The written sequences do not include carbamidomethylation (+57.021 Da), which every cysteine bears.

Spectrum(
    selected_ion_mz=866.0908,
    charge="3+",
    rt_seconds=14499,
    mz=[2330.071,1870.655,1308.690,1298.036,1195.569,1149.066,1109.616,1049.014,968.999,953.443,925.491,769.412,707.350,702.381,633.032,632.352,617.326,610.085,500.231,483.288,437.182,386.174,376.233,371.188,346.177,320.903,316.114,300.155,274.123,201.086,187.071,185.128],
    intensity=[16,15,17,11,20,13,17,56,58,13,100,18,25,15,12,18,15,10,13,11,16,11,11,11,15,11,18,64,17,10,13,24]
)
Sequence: AIDAECSPNSTAAAQNILHTWAVR [highly likely, 90%]
PTMs: only the fixed ones
Share of listed intensity explained: 62%
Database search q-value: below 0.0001
Fragment ions: [(632.352, "y5"), (769.412, "y6 +H"), (1109.616, "y9 +NIL"), (925.491, "y17++"), (968.999, "y18++ +S"), (1049.014, "y19++ +C"), (1149.066, "y21++ +AE"), (185.128, "b2 +AI"), (300.155, "b3 +D"), (371.188, "b4 +A"), (500.231, "b5 +E"), (187.071, "internal DA"), (201.086, "internal AE"), (316.114, "internal DAE")]

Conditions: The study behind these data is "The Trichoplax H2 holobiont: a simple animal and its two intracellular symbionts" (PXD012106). Sampled organism(s): Trichoplax sp. H2. Sample conditions: material: whole animals. The digest was prepared with trypsin. Measured on Q Exactive (HCD).